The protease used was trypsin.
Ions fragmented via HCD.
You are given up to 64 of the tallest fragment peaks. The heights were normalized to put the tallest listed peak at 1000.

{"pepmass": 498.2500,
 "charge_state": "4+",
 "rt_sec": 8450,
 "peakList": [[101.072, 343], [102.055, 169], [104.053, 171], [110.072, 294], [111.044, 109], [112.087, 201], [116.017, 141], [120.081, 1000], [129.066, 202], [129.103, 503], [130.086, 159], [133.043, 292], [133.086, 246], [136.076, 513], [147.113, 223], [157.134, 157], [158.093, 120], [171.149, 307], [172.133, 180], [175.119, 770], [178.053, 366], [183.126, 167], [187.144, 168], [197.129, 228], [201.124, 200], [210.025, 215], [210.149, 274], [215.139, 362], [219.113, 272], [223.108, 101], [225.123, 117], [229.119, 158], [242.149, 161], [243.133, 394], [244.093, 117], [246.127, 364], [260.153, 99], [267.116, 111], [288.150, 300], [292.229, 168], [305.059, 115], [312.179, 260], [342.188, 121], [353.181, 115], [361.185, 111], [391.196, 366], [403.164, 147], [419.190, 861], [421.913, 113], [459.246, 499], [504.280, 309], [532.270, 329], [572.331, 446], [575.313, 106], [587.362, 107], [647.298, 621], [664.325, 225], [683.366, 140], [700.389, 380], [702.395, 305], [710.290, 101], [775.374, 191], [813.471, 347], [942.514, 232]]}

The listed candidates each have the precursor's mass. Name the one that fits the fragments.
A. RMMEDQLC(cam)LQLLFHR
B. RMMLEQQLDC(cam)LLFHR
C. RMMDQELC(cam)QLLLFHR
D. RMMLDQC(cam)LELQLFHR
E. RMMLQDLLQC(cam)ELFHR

Option D, RMMLDQC(cam)LELQLFHR. The number of matched b and y ions is 7 for A, 7 for B, 6 for C, 11 for D and 8 for E.

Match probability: 99%
Peak identities: 101.072: Q immonium | 102.055: E immonium | 104.053: M immonium | 110.072: H immonium | 112.087: R-NH3 immonium | 120.081: F immonium | 133.043: C(cam) immonium | 158.093: y1-NH3 | 175.119: y1 | 201.124: LD-CO internal | 215.139: LE-CO internal | 225.123: LE-H2O internal | 229.119: LD internal | 242.149: LQ internal | 243.133: LE internal | 244.093: DQ internal | 260.153: a2 | 288.150: b2 | 312.179: y2 | 342.188: y5-NH3++ | 391.196: a3 | 403.164: C(cam)LE internal | 419.190: b3 | 459.246: y3 | 504.280: a4 | 532.270: b4 | 572.331: y4 | 647.298: b5 | 683.366: y5-NH3 | 700.389: y5 | 813.471: y6 | 942.514: y7